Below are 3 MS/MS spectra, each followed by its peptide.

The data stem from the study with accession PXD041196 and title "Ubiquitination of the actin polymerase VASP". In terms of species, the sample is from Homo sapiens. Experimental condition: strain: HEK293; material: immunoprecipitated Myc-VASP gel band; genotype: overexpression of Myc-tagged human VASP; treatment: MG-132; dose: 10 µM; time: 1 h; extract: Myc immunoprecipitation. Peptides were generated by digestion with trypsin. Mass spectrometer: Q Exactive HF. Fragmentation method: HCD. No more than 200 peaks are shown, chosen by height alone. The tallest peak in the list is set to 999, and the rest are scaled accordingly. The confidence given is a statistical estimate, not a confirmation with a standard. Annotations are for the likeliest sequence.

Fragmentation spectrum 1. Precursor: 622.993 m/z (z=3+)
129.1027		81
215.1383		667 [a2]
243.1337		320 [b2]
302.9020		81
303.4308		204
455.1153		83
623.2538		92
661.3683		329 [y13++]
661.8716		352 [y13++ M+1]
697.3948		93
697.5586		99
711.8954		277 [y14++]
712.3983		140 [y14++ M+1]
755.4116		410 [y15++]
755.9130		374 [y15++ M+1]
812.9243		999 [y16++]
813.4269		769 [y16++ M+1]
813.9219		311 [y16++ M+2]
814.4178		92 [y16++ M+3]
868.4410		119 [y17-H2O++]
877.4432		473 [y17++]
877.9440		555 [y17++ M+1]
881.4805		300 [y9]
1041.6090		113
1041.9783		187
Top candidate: IEDSTGLNRPGPAPLSSR (prob. 90%)
Chemical formula: C78H131N25O28; Matched intensity: 86%; Backbone bonds with an ion: 6 of 17; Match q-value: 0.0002

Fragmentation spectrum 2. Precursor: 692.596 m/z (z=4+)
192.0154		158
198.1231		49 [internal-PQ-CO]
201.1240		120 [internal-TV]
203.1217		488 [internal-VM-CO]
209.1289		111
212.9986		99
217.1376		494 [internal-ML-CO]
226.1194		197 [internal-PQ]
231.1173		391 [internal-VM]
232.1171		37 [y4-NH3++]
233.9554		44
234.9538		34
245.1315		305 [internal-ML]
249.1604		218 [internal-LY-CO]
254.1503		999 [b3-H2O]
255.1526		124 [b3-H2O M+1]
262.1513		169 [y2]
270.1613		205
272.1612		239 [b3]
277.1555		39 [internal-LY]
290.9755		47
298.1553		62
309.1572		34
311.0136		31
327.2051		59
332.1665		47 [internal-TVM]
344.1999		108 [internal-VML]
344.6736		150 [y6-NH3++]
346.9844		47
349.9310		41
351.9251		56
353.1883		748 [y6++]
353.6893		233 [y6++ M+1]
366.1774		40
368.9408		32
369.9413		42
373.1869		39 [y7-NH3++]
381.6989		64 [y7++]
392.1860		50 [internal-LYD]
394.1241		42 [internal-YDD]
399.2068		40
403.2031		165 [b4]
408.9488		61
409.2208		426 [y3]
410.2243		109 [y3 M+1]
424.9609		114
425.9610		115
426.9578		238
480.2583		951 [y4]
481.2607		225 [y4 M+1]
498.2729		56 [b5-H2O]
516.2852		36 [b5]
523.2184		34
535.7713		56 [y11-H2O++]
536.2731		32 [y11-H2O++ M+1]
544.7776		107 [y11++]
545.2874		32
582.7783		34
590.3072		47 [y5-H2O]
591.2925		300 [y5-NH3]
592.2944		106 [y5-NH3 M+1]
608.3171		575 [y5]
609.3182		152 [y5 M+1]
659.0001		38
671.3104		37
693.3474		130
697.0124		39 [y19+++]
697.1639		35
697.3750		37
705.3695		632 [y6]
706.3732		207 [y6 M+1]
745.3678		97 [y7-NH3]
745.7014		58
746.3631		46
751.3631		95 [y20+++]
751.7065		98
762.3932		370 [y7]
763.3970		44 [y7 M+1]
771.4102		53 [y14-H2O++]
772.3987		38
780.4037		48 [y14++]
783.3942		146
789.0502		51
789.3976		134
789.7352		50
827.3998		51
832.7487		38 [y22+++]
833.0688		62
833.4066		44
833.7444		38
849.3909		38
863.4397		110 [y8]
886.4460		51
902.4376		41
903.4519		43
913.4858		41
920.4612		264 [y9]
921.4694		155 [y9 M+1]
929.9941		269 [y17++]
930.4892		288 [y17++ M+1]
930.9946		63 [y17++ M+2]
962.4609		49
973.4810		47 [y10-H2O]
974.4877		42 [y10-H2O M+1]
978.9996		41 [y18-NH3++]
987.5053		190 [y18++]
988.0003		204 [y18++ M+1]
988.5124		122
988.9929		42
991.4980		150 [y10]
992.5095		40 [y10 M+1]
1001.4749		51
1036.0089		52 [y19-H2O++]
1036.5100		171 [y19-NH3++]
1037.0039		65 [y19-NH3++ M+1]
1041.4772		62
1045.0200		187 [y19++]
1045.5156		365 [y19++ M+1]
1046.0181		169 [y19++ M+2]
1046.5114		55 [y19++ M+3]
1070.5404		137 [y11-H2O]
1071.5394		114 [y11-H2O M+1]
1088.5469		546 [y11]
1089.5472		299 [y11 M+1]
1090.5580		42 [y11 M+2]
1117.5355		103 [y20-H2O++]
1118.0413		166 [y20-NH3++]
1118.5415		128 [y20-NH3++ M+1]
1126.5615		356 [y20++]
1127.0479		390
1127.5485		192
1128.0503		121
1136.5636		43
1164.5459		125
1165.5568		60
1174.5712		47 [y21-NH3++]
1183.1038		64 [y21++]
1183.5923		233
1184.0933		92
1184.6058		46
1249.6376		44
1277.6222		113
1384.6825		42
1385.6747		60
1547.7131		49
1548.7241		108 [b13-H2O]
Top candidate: ATVMLYDDGNKRW(+15.99)LPAGTGPQAFSR (prob. 99%)
Chemical formula: C122H187N35O37S; Matched intensity: 75%; Backbone bonds with an ion: 17 of 24

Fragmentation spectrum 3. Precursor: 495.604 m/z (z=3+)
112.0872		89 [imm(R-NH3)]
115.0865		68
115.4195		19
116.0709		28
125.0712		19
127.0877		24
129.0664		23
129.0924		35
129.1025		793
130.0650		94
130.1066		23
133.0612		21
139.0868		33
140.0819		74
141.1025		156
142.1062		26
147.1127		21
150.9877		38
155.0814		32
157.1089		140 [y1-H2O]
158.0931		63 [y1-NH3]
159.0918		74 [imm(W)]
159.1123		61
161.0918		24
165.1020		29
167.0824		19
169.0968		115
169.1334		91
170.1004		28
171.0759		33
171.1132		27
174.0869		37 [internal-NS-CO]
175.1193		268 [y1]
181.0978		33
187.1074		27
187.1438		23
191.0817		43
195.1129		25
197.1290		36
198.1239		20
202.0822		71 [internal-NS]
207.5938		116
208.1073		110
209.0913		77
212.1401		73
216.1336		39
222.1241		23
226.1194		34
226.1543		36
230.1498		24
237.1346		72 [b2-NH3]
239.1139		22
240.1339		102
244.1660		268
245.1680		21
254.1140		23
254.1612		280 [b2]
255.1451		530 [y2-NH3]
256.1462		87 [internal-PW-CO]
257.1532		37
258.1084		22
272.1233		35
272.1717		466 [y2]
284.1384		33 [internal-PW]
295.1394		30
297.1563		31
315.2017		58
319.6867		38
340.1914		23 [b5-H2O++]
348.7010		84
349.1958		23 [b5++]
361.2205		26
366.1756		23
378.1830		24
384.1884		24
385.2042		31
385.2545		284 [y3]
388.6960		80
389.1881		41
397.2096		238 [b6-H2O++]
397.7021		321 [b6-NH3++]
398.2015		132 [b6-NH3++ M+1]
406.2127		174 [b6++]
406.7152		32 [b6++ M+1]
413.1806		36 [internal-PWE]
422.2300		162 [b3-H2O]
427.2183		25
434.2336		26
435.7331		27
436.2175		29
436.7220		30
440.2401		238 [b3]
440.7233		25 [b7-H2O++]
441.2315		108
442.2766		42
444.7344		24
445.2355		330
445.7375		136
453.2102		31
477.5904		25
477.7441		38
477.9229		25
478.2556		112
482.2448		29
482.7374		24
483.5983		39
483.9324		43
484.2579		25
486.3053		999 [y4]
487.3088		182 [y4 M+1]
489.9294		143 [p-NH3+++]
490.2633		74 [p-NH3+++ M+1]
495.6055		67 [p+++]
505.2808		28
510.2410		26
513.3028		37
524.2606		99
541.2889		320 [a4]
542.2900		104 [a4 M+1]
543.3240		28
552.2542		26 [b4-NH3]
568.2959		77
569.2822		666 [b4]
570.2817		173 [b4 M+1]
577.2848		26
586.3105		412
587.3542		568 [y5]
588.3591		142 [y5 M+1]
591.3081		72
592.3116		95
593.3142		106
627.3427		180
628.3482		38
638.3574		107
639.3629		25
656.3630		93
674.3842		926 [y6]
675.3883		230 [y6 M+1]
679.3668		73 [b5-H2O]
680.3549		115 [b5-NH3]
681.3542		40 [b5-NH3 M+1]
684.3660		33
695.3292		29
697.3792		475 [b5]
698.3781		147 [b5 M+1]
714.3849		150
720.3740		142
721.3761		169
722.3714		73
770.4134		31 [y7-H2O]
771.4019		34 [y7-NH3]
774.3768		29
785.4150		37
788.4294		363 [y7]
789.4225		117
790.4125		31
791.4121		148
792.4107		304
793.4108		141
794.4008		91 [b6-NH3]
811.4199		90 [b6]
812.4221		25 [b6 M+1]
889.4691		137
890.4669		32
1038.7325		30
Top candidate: RPWEKNSTTLPR (prob. 99%)
Chemical formula: C65H105N21O19; Matched intensity: 56%; Backbone bonds with an ion: 10 of 11; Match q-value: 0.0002